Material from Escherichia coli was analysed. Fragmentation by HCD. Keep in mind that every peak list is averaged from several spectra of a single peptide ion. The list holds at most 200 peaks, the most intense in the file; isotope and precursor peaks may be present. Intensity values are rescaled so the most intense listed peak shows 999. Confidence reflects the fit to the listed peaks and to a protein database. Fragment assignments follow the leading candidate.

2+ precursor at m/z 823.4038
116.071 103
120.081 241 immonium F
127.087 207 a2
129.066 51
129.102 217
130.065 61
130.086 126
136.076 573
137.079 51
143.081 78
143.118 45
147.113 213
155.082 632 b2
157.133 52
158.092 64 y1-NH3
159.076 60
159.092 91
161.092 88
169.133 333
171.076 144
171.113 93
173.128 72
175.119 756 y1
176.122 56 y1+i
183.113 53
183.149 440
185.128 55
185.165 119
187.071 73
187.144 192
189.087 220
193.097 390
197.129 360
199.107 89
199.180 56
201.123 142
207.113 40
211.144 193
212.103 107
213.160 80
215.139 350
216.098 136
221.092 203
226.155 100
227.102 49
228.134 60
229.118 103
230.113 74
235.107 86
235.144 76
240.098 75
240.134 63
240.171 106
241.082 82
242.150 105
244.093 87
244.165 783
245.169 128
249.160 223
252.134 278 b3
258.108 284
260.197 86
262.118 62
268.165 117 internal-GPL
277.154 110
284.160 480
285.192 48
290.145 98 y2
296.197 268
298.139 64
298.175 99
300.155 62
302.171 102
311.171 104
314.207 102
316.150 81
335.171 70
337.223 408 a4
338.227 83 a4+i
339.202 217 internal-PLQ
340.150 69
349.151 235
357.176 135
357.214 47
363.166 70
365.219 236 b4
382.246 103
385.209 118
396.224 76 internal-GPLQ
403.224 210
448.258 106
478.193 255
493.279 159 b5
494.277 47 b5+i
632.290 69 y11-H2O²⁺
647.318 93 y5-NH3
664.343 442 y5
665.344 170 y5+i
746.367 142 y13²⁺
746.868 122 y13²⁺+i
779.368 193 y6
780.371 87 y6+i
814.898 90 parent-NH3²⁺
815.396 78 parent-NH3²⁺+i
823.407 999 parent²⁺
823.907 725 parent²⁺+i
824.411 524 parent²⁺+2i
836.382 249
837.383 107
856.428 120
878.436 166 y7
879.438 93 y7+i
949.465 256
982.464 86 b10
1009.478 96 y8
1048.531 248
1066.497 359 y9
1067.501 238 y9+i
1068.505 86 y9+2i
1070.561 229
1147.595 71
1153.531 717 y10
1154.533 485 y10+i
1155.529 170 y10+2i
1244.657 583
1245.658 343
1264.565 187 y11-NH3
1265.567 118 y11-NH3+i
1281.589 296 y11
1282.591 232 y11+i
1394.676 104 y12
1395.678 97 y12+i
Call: PGPLQSGMVDNFIDR (0.99)
Mods: none; Elemental formula: C71H112N20O23S; Cleavages seen: 11 of 14; Source protein: DNA polymerase III subunit alpha (dnaE, P10443); Species: Escherichia coli; Order taken from the database: P1-G2, N11-I13